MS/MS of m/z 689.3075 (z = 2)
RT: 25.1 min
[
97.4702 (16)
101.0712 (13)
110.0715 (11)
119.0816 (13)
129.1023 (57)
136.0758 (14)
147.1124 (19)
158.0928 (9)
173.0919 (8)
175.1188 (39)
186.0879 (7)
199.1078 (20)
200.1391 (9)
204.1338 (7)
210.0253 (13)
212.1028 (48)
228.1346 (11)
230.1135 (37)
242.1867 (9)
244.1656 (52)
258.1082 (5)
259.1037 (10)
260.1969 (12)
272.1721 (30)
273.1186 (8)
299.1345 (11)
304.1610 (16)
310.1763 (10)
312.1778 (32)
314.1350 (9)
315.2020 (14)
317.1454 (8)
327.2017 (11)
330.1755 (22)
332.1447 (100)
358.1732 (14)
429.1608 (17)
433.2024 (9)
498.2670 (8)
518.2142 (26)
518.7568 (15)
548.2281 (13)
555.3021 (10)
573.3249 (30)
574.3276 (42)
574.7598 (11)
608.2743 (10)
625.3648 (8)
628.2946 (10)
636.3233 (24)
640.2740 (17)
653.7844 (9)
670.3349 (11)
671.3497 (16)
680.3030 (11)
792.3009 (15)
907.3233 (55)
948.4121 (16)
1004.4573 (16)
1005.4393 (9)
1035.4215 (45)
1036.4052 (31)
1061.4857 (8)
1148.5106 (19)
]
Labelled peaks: 175.1188 y1 | 304.1610 y2 | 433.2024 y3 | 548.2281 y4 | 792.3009 y6 | 907.3233 y7 | 1035.4215 y8 | 518.2142 y8(2+) | 1148.5106 y9 | 574.7598 y9(2+) | 653.7844 y11(2+) | 230.1135 b3 | 158.0928 y1-NH3 | 212.1028 b3-H2O | 680.3030 precursor-H2O(2+)
Call: ASAIKDEDDEER
Posterior probability: 99%
Mods: none
Chemical formula: C54H88N16O26
Share of listed intensity explained: 29%
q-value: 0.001
Observed mass: 1376.600 Da
Cleavage: one end was not made by the enzyme

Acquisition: Sample: Mus musculus. Conditions of this sample: genotype: wild type. Digestion: trypsin. Acquisition: HCD on Q Exactive Plus.